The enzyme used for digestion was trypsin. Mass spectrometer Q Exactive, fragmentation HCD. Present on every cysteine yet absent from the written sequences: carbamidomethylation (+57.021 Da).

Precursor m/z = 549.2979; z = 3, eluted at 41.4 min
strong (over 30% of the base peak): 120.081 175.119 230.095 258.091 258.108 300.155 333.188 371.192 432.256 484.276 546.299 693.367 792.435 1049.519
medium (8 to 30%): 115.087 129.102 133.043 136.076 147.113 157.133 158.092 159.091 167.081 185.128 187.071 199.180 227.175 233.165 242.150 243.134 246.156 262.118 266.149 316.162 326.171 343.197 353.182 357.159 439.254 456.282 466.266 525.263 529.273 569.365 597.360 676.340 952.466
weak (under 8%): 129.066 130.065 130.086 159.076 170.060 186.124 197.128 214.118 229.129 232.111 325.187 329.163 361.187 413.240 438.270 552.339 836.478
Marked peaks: immonium F at 120.081, internal-AG at 129.066, immonium C(cam) at 133.043, a2 at 157.133, y1-NH3 at 158.092, internal-SA at 159.076, y1 at 175.119, b2 at 185.128, internal-NV-CO at 186.124, internal-GE at 187.071, internal-LL-CO at 199.180, internal-NV at 214.118, internal-LL at 227.175, y2-NH3 at 229.129, internal-PC-CO at 230.095, b3 at 242.150, internal-EL at 243.134, y2 at 246.156, internal-PC at 258.091, internal-AGE at 258.108, internal-FN at 262.118, internal-GEL at 300.155, y3-NH3 at 316.162, y3 at 333.188, a4 at 343.197, b4-H2O at 353.182, internal-PCV at 357.159, internal-VFN at 361.187, b4 at 371.192, internal-GELL at 413.240, y4 at 432.256, a5 at 456.282, b5-H2O at 466.266, b5 at 484.276, y9^2 at 525.263, y5-NH3 at 529.273, y5 at 546.299, a6 at 569.365, b6 at 597.360, y6-NH3 at 676.340, y6 at 693.367, y7 at 792.435, y8 at 952.466, y9 at 1049.519
Call: IAGELLPCVFNVSAR (confidence 0.99)
Mods: only the fixed ones | Calculated mass: 1644.8658 Da | Mass error: +3.7 ppm | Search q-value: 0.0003 | Observed mass: 1644.872 Da | Order not shown by the fragments: I1-A2